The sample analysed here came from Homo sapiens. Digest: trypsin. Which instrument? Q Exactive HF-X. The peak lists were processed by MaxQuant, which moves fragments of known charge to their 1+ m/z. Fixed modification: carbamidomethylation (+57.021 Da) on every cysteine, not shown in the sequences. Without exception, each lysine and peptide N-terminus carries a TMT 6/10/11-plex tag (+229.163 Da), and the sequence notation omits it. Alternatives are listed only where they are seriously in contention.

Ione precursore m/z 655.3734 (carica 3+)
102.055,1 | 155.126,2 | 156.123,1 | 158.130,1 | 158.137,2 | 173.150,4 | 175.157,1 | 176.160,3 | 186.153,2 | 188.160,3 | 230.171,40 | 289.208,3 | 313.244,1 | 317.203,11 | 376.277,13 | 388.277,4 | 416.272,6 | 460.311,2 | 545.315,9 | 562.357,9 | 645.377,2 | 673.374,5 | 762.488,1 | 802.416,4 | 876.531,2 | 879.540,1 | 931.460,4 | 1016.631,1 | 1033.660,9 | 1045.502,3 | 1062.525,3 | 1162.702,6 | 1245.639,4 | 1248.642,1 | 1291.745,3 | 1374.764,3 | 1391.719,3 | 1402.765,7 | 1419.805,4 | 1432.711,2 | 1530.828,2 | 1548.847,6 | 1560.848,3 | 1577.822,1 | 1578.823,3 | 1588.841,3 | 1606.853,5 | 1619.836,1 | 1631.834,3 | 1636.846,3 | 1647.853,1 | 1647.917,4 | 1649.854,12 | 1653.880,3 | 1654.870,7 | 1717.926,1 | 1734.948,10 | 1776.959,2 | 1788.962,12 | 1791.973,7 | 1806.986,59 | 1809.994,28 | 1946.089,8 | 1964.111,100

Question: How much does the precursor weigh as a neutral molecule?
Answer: Using (m/z − 1.00728) × 3, the mass is 1963.098 Da.

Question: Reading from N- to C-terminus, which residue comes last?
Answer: Lysine, i.e. K.

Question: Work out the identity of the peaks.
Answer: 376.277 -> y1, 562.357 -> y2, 460.311 -> y3^2+, 1033.660 -> y4, 1162.702 -> y5, 1291.745 -> y6, 1419.805 -> y7, 1548.847 -> y8, 1647.917 -> y9, 317.203 -> b1, 416.272 -> b2, 545.315 -> b3, 673.374 -> b4, 802.416 -> b5, 931.460 -> b6, 1045.502 -> b7, 1402.765 -> b8, 1588.841 -> b9, 1016.631 -> y4-NH3, 1530.828 -> y8-H2O, 289.208 -> a1, 388.277 -> a2, 645.377 -> a4, 1374.764 -> a8, 1560.848 -> a9, 1964.111 -> precursor, 102.055 -> Imm-E, 230.171 -> whole tag

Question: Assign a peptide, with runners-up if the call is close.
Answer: SVEQEENKWK [0.99]

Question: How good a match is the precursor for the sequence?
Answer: Compared with the calculated m/z (655.3734), the error amounts to 0.0 ppm.

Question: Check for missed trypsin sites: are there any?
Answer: 1: after K8.

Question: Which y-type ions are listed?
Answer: y1, y2, y3, y4, y5, y6, y7, y8 and y9.